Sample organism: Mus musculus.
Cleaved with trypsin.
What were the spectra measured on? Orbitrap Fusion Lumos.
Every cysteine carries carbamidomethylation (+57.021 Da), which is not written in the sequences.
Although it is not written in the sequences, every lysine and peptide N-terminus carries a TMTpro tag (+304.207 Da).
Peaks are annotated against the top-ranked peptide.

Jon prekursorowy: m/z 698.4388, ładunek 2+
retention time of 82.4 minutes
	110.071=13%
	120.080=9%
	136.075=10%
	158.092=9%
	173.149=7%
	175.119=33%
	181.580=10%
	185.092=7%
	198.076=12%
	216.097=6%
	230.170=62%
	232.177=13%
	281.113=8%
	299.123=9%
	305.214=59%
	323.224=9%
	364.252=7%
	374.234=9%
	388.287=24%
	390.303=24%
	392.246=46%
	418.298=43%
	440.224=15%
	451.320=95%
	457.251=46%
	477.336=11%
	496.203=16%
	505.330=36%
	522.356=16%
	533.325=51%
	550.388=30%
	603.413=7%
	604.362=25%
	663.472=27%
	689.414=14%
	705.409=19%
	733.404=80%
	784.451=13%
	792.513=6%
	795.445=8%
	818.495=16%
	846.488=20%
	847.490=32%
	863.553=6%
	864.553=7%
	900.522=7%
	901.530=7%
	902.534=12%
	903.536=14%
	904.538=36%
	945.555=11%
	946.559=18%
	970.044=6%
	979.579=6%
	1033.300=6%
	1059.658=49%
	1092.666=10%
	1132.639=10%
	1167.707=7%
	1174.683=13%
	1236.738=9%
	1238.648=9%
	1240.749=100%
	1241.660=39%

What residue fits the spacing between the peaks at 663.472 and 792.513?
The match is glutamate (E): gap 129.041, residue mass 129.043.

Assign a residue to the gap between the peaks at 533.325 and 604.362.
The residue matching the gap of 71.037 is alanine (A), residue mass 71.037.

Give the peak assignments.
y1	451.320
y2	550.388
y3	663.472
y4	792.513
y5	863.553
b1	418.298
b2	533.325
b3	604.362
b4	733.404
b5	846.488
b6	945.555
a1	390.303
a2	505.330
a4	705.409
a5	818.495
cleaved tag	305.214

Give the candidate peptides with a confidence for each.
1. LDAELVK (99%)

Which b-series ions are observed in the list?
b1, b2, b3, b4, b5 and b6.

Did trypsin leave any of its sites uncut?
No missed sites.

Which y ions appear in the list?
y1, y2, y3, y4 and y5.

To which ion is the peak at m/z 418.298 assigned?
Ion: b1. m/z: 418.298. Corresponds to the first residue (L), charge 1+.